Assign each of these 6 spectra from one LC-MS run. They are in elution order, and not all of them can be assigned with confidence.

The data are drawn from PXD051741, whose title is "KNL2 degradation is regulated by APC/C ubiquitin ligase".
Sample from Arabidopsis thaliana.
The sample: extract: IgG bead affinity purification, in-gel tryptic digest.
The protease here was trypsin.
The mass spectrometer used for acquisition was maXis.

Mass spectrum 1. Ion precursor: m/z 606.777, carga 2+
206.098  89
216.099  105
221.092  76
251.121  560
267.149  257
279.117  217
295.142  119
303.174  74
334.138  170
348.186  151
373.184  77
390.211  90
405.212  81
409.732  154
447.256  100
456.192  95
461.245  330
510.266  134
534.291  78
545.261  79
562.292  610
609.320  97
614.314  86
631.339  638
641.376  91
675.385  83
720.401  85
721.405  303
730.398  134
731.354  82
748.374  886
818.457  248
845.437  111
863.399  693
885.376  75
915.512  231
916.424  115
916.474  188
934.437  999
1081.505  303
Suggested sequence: MFADWTASQR
P(correct): 0.99
Molecular formula: C53H77N15O16S
Bond coverage: 8 of 9
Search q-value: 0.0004
Residues whose order the peaks leave open: Q9-R10
Annotation: 303.174: y2 | 390.211: y3 | 461.245: y4 | 562.292: y5 | 748.374: y6 | 863.399: y7 | 934.437: y8 | 1081.505: y9 | 279.117: b2 | 373.184: y3-17 | 545.261: y5-17 | 731.354: y6-17 | 916.424: y8-18 | 251.121: a2 | 216.099: int SQ | 334.138: int FAD

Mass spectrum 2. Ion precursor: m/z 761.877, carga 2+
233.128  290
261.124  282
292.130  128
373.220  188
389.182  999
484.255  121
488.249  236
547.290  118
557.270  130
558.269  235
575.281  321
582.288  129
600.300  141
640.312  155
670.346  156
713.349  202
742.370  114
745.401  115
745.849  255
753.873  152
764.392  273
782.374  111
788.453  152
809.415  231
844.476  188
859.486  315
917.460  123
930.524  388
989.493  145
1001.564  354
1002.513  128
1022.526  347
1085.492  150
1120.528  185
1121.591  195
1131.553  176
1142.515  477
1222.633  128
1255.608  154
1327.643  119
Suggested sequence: PFFENQMQKPTR
P(correct): 0.75
Annotation: 373.220: y3 | 1002.513: y8 | 1131.553: y9 | 713.349: y11^2+ | 557.270: y9-18^2+

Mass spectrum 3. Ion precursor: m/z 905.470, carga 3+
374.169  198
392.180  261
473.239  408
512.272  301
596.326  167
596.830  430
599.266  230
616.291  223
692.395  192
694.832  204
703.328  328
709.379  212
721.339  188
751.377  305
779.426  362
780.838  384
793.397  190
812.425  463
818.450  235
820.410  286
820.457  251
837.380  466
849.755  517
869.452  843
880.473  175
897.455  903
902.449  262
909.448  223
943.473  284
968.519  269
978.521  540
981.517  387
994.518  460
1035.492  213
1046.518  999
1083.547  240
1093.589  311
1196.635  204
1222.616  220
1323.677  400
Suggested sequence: GAVIVNRPDELQESDIGTGAGLFEVK
P(correct): 0.60
Annotation: 692.395: y6 | 820.457: y8 | 978.521: y10 | 897.455: b17^2+

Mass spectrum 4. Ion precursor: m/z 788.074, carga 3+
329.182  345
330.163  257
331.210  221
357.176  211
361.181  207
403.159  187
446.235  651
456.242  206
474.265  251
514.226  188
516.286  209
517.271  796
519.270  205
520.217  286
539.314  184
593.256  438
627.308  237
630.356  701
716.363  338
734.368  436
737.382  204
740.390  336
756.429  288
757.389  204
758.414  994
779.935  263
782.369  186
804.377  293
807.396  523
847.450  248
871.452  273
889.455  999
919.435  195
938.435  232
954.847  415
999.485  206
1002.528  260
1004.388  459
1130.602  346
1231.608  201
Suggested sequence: SLEYQLLQQEQLMQLAN(+0.98)GVR
P(correct): 0.99
Molecular formula: C102H168N28O34S
Bond coverage: 12 of 19
Residues whose order the peaks leave open: S1-E3, Y4-Q5, Q8-E10, G18-R20
Annotation: 331.210: y3 | 446.235: y4 | 517.271: y5 | 630.356: y6 | 758.414: y7 | 889.455: y8 | 1002.528: y9 | 1130.602: y10 | 871.452: y15^2+ | 330.163: b3 | 734.368: b6 | 847.450: b7 | 716.363: b6-18 | 357.176: int LAN(+0.98)G | 514.226: int QQEQ

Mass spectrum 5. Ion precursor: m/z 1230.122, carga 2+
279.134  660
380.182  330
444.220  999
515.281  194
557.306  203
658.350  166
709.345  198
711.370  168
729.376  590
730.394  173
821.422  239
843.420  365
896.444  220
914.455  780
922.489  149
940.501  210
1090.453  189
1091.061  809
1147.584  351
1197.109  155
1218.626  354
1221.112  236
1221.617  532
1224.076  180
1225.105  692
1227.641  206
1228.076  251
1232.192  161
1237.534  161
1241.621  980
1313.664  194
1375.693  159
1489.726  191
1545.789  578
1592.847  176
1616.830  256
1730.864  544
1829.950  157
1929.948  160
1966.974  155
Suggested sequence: GELSATAVNAPMVAPEVLSELTPY
P(correct): 0.90
Molecular formula: C109H175N25O37S
Bond coverage: 10 of 23
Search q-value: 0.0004
From protein: D-3-phosphoglycerate dehydrogenase 2, chloroplastic (PGDH2, O04130)
Residues whose order the peaks leave open: G1-A7, P11-V13, P15-L18, S19-E20, P23-Y24
Annotation: 279.134: y2 | 380.182: y3 | 709.345: y6 | 1147.584: y10 | 1218.626: y11 | 1545.789: y14 | 1616.830: y15 | 1730.864: y16 | 1829.950: y17 | 729.376: b8 | 843.420: b9 | 914.455: b10 | 1241.621: b13 | 1966.974: b20 | 711.370: b8-18 | 896.444: b10-18 | 1221.112: precursor-18^2+ | 1221.617: precursor-17^2+

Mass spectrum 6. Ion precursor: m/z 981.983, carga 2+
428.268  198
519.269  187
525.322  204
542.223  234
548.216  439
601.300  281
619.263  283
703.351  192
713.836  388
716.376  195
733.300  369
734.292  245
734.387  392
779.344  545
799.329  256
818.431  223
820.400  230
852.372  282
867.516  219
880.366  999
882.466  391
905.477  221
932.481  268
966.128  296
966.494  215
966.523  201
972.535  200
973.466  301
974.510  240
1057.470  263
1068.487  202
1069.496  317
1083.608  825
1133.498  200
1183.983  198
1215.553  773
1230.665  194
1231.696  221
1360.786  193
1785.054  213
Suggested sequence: (+26.02)-MFQDANFPDNILEAIAK
P(correct): 0.40
Annotation: 1083.608: y10 | 1230.665: y11 | 548.216: b4 | 619.263: b5 | 733.300: b6 | 880.366: b7 | 852.372: a7 | 973.466: precursor-17^2+